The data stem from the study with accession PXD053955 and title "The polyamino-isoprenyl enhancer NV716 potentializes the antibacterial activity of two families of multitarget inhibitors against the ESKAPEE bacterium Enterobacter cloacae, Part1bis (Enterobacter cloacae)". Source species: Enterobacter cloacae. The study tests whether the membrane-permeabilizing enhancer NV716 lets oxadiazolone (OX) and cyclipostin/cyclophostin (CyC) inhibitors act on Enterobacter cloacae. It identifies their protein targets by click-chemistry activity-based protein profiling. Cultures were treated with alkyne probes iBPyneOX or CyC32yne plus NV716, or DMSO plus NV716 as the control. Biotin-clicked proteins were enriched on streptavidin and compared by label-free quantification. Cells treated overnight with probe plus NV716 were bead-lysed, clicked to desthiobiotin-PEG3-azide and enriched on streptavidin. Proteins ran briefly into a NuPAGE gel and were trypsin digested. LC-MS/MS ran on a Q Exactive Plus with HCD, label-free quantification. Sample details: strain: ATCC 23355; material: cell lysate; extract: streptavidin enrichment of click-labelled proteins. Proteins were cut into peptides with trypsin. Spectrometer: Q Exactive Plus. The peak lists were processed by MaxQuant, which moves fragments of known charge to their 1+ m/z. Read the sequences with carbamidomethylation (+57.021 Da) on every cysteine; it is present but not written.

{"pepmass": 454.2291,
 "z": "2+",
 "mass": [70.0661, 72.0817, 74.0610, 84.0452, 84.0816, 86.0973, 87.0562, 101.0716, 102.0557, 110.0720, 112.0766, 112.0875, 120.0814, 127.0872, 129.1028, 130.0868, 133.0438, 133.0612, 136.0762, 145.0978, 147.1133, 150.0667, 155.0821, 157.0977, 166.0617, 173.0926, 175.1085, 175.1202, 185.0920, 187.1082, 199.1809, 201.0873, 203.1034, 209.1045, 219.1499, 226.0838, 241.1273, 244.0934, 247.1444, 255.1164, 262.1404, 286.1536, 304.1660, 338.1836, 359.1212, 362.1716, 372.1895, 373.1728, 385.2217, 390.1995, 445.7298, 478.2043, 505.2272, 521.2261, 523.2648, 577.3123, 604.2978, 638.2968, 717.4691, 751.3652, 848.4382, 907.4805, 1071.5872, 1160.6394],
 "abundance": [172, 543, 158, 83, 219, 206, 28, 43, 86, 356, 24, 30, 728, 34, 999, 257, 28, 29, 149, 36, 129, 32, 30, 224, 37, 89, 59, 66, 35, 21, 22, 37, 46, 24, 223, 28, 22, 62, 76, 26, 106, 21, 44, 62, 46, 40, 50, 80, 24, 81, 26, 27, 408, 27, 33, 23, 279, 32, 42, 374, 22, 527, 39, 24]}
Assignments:
- y1, 147.1133
- y2, 262.1404
- y3, 390.1995
- y4, 505.2272
- y5, 604.2978
- y6, 751.3652
- b2, 157.0977
- b3, 304.1660
- y1-NH3, 130.0868
- y3-H2O, 372.1895
- y3-NH3, 373.1728
- b3-H2O, 286.1536
- b4-H2O, 385.2217
- a2, 129.1028
- VF-CO internal, 219.1499
- DQ internal, 244.0934
- VF internal, 247.1444
- DQD internal, 359.1212
- FVD internal, 362.1716
- V immonium, 72.0817
- Q-NH3 immonium, 84.0452
- K-NH3 immonium, 84.0816
- Q immonium, 101.0716
- F immonium, 120.0814
Putative peptide: GVFVDQDK (99%)
Formula: C40H62N10O14
Calculated mass: 906.4447 Da
Error: -1.2 ppm
Bond coverage: 6 of 7